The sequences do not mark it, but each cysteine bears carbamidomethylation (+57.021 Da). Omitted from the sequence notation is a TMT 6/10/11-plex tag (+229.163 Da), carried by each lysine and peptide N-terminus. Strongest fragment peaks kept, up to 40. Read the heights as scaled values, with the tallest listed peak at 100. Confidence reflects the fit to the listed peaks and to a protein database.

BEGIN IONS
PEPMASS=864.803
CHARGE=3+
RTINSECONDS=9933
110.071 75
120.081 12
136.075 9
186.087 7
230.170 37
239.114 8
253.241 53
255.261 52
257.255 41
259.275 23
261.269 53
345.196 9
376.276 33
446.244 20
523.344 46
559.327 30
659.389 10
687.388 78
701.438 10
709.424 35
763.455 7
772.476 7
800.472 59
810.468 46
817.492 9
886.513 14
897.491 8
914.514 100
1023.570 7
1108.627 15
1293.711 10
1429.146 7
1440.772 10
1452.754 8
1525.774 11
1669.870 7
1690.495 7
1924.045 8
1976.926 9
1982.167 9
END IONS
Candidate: DTIQLNHTFNAGQITWFK
Probability correct: 99%
Molecular formula: C114[13C]8H184N28[15N]2O32 | Backbone bonds with an ion: 14 of 17 | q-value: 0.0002 | Source protein: Aconitate hydratase, mitochondrial (MGAL_10B008954, A0A8B6CGZ3) | Species: Mytilus galloprovincialis | Residues whose order the peaks leave open: H7-T8, N10-A11, G12-Q13
Fragment matches: 914.514 b6, 687.388 b4, 110.071 H immonium, 800.472 b5, 810.468 y4, 523.344 y2, 230.170 cleaved tag, 709.424 y3, 376.276 y1, 559.327 b3, 446.244 b2, 1108.627 y7, 886.513 a6, 120.081 F immonium, 1440.772 y10, 659.389 a4, 1293.711 y9, 345.196 b1, 239.114 int. HT, 897.491 b6-NH3, 772.476 a5, 1669.870 b13, 186.087 int. NA

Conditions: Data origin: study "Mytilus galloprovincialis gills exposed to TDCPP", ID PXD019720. Organism of origin: Mytilus galloprovincialis. The sample: run type: fraction series; material: gills; mixed conditions: control, solvent control (acetone) and TDCPP 10 µg/L at 7 and 28 days; extract: high pH reversed-phase peptide fraction; fraction: fraction 7. Protease for the digest: trypsin. Instrument | LTQ Orbitrap Elite.